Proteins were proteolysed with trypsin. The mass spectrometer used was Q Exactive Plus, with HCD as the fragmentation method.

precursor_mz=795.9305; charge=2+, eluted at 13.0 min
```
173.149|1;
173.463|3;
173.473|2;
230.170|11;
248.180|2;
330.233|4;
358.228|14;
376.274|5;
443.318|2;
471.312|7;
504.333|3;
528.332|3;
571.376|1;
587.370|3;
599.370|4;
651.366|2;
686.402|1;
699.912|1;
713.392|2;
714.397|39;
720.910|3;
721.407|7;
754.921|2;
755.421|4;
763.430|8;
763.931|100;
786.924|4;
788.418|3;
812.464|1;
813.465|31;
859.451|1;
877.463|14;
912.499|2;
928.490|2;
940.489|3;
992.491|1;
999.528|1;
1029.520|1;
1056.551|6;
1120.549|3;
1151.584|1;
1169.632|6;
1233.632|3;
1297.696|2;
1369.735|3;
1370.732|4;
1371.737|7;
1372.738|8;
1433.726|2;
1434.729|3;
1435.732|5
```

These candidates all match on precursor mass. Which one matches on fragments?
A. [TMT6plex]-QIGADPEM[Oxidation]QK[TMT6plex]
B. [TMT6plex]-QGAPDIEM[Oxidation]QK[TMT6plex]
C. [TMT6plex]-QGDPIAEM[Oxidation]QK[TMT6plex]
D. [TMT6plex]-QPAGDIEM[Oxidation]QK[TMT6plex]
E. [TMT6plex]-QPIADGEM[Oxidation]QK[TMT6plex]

Best fit: A

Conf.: very strong, 99%
Labelled peaks: 376.274 is y1 +K[TMT6plex], 504.333 is y2 +Q, 651.366 is y3 +M[Oxidation], 877.463 is y5 +PE, 992.491 is y6 +D, 1120.549 is y8 +GA, 1233.632 is y9 +I, 358.228 is b1 +[TMT6plex]-Q, 471.312 is b2 +I, 528.332 is b3 +G, 599.370 is b4 +A, 714.397 is b5 +D, 940.489 is b7 +PE, 587.370 is y3-64, 813.465 is y5-64, 859.451 is y5-18, 928.490 is y6-64, 999.528 is y7-64, 1056.551 is y8-64, 1169.632 is y9-64, 1151.584 is b9-64, 330.233 is a1, 443.318 is a2, 571.376 is a4, 686.402 is a5, 912.499 is a7, 763.931 is parent-64(2+), 786.924 is parent-18(2+), 230.170 is intact tag